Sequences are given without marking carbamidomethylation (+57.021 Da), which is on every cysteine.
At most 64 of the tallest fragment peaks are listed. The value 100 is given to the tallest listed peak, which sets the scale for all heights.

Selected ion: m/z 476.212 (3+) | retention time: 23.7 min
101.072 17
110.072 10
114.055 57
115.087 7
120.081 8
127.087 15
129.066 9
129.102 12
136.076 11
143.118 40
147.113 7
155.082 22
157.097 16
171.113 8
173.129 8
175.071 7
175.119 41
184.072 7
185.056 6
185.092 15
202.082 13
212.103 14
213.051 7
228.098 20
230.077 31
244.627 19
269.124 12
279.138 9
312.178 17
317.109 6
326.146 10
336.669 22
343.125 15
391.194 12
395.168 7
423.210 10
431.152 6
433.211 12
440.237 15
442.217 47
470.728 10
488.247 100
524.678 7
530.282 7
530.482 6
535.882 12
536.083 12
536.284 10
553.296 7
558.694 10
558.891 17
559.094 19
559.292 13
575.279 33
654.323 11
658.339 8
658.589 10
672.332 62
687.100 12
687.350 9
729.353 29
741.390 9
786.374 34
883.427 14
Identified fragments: 175.119 -> y1, 391.194 -> y3, 488.247 -> y4, 244.627 -> y4(2+), 575.279 -> y5, 672.332 -> y6, 336.669 -> y6(2+), 729.353 -> y7, 786.374 -> y8, 883.427 -> y9, 442.217 -> y9(2+), 470.728 -> y10(2+), 114.055 -> b1, 228.098 -> b2, 343.125 -> b3, 279.138 -> y5-18(2+), 654.323 -> y6-18, 433.211 -> y9-18(2+), 127.087 -> internal-GP-28, 155.082 -> internal-GP, 157.097 -> internal-PS-28, 184.072 -> internal-SGG-18, 185.092 -> internal-PS, 202.082 -> internal-SGG, 212.103 -> internal-GGP, 230.077 -> internal-ND, 269.124 -> internal-GGPG, 317.109 -> internal-NDS
Likeliest peptide: [Acetyl]-ANDSGGPGGPSPSER - 0.99
Modifications: acetylation on the N-terminus
Monoisotopic mass: 1425.6120 Da
Bond coverage: 12 of 14
Protein match: Egl nine homolog 1 (EGLN1, Q9GZT9)
Measured neutral mass: 1425.614 Da

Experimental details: The sample was taken from Homo sapiens. Sample conditions: strain: HEK293T; medium: DMEM with 10% fetal calf serum and 2 mM glutamine; method: Q Exactive, HCD, label-free. The proteins had been digested by trypsin. How were the ions fragmented? By HCD.